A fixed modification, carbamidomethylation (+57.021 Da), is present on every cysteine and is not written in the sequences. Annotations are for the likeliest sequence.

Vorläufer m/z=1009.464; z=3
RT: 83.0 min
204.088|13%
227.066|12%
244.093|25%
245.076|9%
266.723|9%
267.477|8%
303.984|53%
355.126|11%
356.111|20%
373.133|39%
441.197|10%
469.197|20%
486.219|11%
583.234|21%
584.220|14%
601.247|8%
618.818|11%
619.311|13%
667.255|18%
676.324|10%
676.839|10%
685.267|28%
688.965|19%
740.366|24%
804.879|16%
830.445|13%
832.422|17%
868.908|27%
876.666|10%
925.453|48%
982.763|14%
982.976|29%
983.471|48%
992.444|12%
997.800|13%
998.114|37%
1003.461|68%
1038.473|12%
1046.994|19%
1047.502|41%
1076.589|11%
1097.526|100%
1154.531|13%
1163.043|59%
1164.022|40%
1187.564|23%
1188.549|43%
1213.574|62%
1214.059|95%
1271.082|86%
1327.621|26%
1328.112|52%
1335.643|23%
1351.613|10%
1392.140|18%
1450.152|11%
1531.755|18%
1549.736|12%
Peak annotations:
  832.422 y8
  618.818 y11²⁺ +RTF
  676.324 y12²⁺ +D
  740.366 y13²⁺ +Q
  804.879 y14²⁺ +E
  868.908 y15²⁺ +Q
  925.453 y16²⁺ +L
  982.976 y17²⁺ +D
  1046.994 y18²⁺ +Q
  1097.526 y19²⁺ +T
  1163.043 y20²⁺ +M
  1213.574 y21²⁺ +T
  1271.082 y22²⁺ +D
  1327.621 y23²⁺ +L
  1392.140 y24²⁺ +E
  244.093 b2 +QD
  373.133 b3 +E
  486.219 b4 +L
  601.247 b5 +D
  1038.473 y18-NH3²⁺
  1154.531 y20-NH3²⁺
  227.066 b2-NH3
  355.126 b3-H2O
  356.111 b3-NH3
  469.197 b4-NH3
  583.234 b5-H2O
  584.220 b5-NH3
  685.267 b6-NH3
  1003.461 p-H2O³⁺
  245.076 int DE
  983.471 y17²⁺ iso1
  1047.502 y18²⁺ iso1
  1328.112 y23²⁺ iso1
Best candidate: QDELDTMTQDLQEQDRTFGAAQAQMR (confidence 0.90)
Monoisotopic mass: 3025.3506 Da; Share of listed intensity explained: 65%; Bonds covered: 15 of 25; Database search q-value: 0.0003; Observed mass: 3025.370 Da

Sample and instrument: In terms of species, the sample is from Bos taurus. Sample details: material: testes parenchyma. The peptides come from proteins digested with trypsin. The peptide ions were fragmented by HCD; the mass spectrometer was Q Exactive.